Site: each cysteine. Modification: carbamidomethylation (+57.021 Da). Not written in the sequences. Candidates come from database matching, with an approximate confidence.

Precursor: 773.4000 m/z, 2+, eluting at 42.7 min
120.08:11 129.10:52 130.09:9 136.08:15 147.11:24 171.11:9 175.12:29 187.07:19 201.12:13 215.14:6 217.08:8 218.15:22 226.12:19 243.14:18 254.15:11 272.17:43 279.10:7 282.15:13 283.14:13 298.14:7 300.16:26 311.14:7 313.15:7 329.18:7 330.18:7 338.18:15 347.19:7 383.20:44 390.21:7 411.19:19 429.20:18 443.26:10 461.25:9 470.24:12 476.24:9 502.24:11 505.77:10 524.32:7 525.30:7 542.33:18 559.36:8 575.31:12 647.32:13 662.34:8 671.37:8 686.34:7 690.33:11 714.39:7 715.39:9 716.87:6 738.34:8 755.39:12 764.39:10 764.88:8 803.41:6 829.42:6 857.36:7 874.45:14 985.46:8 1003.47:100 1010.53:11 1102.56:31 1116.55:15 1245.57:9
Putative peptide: LSNKVEAIDVEEAK isolated at M+1
How sure: 0.90
Close rivals: none
Modified residues: none | Calculated monoisotopic mass: 1543.8094 Da | Bond coverage: 11 of 13 | Protein match: DNA replication licensing factor MCM4 (MCM4, P33991) | Protein's organism: Homo sapiens
Assigned peaks: y1-H2O 129.10, y1-NH3 130.09, y1 147.11, b2 201.12, y2 218.15, int(VEA-H2O) 282.15, b3-NH3 298.14, int(VEA) 300.16, y3-H2O 329.18, int(SNK) 330.18, y3 347.19, int(EAID) 429.20, b4 443.26, y4 476.24, b5-H2O 524.32, b5-NH3 525.30, b5 542.33, y5 575.31, b6 671.37, y6 690.33, precursor-NH3(2+) 764.39, y7 803.41, y8 874.45, y10 1102.56

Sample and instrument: Sample species: Homo sapiens. Sample conditions: material: erythroid cells differentiated from umbilical cord blood; fraction: SCX fraction 2; method: label-free, Q Exactive. Cleaved with trypsin. Fragmentation method: HCD.